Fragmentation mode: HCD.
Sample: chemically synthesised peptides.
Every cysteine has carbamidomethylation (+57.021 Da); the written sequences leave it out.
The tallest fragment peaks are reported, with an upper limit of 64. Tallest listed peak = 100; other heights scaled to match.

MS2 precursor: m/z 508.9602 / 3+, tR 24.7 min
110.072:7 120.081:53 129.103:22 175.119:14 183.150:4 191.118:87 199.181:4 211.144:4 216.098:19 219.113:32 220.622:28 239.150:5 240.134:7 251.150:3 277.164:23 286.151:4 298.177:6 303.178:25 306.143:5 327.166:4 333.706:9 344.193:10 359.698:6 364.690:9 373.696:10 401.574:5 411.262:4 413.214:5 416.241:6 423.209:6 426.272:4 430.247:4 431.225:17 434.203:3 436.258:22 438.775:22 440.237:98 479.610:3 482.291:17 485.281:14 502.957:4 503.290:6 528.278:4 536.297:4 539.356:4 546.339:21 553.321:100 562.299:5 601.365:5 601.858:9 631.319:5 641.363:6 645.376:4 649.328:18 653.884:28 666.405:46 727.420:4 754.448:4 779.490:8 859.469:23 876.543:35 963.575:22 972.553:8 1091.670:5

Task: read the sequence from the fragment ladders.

The precursor at m/z 508.9602, charge 3+, has a neutral mass of 1523.859 Da.

y series, C-terminal end first, starting from the mass of water plus a proton (19.018):
y1 175.119: +156.101 = R
y2 303.178: +128.059 = Q
y3 440.237: +137.059 = H
y4 553.321: +113.084 = L/I
y5 666.405: +113.084 = L/I
y6 779.490: +113.085 = L/I
y7 876.543: +97.053 = P
y8 963.575: +87.032 = S
y9 1091.670: +128.095 = K
What remains between the final y ion and the whole peptide (MH+)? 433.20 = a gap of unknown composition

b ladder as read from the N-terminus, with a proton (1.007) as the base:
b2 219.113: +218.106 = a mass that would fit A + F
b3 306.143: +87.030 = S
b4 434.203: +128.060 = Q
b5 562.299: +128.096 = K
b6 649.328: +87.029 = S
b8 859.469: +210.141 = a mass that would fit L/I + P
b9 972.553: +113.084 = L/I

Combined: (218.106 Da)SQKSPLLLHQR. These steps give only the mass of each gap. Leu and Ile weigh the same, so both are written L.

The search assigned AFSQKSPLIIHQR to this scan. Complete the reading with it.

218.106 Da is AF, whose residues add up to 218.106.
The whole peptide comes to 1523.857 Da, against 1523.859 measured.

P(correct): 0.99
Marked peaks:
110.072: Imm-H
120.081: Imm-F
175.119: y1
183.150: int PL-CO
191.118: a2
211.144: int PL
216.098: int SQ
219.113: b2
220.622: y3++
251.150: int IH
277.164: y4++
286.151: y2-NH3
298.177: int SPL
303.178: y2
306.143: b3
333.706: y5++
344.193: int SQK
364.690: b7-H2O++
373.696: b7++
411.262: int SPLI
423.209: y3-NH3
426.272: int KSPL
431.225: int SQKS
434.203: b4
436.258: y11+++
438.775: y7++
440.237: y3
482.291: y8++
485.281: y12+++
502.957: p-H2O+++
503.290: p-NH3+++
536.297: y4-NH3
546.339: y9++
553.321: y4
562.299: b5
601.365: y10-H2O++
601.858: y10-NH3++
631.319: b6-H2O
645.376: y11-NH3++
649.328: b6
653.884: y11++
666.405: y5
727.420: y12++
779.490: y6
859.469: b8
876.543: y7
963.575: y8
972.553: b9
1091.670: y9